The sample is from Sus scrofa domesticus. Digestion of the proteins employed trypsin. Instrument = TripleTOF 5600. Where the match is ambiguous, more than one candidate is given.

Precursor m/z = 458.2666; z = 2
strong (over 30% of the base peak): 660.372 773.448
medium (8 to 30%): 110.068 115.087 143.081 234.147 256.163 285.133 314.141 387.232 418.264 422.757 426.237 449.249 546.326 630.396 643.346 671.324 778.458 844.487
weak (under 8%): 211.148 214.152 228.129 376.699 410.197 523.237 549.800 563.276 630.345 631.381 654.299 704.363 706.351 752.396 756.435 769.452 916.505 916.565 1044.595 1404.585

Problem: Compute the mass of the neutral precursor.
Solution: With 1.00728 as the proton mass, (m/z − 1.00728) × 2 = 914.519 Da.

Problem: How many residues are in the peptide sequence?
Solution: 9 residues.

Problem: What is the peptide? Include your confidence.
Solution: AALNQALSK (prob. 0.99)

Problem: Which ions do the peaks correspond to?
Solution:
y7 773.448
y6 660.372
y7 2+ 387.232
y6-NH3 643.346
y4 418.264
y8 844.487
a2 115.087
b2 143.081
y2 234.147
b3 256.163
y5 546.326
b8-NH3 752.396
y7-NH3 756.435

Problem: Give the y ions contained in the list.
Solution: y2, y4, y5, y6, y7 and y8.

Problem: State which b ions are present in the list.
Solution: b2 and b3.